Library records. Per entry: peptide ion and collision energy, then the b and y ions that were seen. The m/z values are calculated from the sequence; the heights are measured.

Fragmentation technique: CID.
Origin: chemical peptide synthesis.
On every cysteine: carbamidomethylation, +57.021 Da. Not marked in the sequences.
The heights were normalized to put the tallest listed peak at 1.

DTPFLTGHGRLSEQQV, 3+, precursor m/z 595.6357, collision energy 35
217.082 0.07 "b2", 246.145 0.03 "y2", 314.135 0.01 "b3", 374.203 0.02 "y3", 430.235 0.01 "y7++", 435.211 0.01 "b8++", 461.203 0.01 "b4", 503.246 0.02 "y4", 541.773 0.06 "b10++", 555.786 0.03 "y10++",
574.287 0.08 "b5", 590.278 0.01 "y5", 606.310 0.02 "y11++", 641.831 0.03 "b12++", 662.852 0.03 "y12++", 675.335 0.02 "b6", 703.362 0.01 "y6", 706.352 0.08 "b13++", 732.356 0.01 "b7", 736.386 0.04 "y13++",
770.381 0.23 "b14++", 784.913 1.00 "y14++", 834.410 0.68 "b15++", 835.436 0.12 "y15++", 859.463 0.01 "y7", 869.415 0.01 "b8", 916.485 0.01 "y8", 926.437 0.01 "b9", 1053.544 0.01 "y9", 1082.538 0.01 "b10",
1110.565 0.01 "y10", 1195.622 0.01 "b11", 1211.613 0.01 "y11"

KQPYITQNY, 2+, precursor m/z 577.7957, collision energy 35
182.081 0.03 "y1", 257.161 0.09 "b2", 259.142 0.01 "b4++", 296.124 0.19 "y2", 315.684 0.01 "b5++", 354.214 0.01 "b3", 366.208 0.01 "b6++", 424.183 0.06 "y3", 517.277 0.15 "b4", 525.230 0.66 "y4",
630.361 1.00 "b5", 638.314 0.14 "y5", 731.409 0.13 "b6", 801.378 0.02 "y6", 859.467 0.27 "b7", 898.430 0.46 "y7", 973.510 0.12 "b8", 1026.489 0.01 "y8"

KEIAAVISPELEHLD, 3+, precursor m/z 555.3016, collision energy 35
186.118 0.01 "b3++", 247.129 0.09 "y2", 257.119 0.01 "y4++", 257.155 0.01 "b5++", 258.145 0.01 "b2", 306.689 0.03 "b6++", 313.661 0.03 "y5++", 363.231 0.23 "b7++", 371.229 0.05 "b3", 378.182 0.01 "y6++",
384.188 0.12 "y3", 406.747 0.70 "b8++", 426.709 1.00 "y7++", 442.266 0.12 "b4", 455.274 0.05 "b9++", 470.225 0.90 "y8++", 513.230 0.23 "y4", 513.303 0.23 "b5", 519.795 0.10 "b10++", 526.767 0.27 "y9++",
576.301 0.18 "y10++", 576.337 0.18 "b11++", 612.372 0.47 "b6", 626.314 0.09 "y5", 640.858 0.20 "b12++", 647.338 0.02 "y12++", 709.388 0.31 "b13++", 725.456 0.51 "b7", 755.357 0.12 "y6", 765.930 0.38 "b14++",
768.401 0.07 "y14++", 812.488 0.48 "b8", 852.410 0.70 "y7", 909.540 0.01 "b9", 939.442 0.30 "y8", 1038.583 0.01 "b10", 1052.526 0.02 "y9", 1151.594 0.01 "y10", 1151.667 0.01 "b11"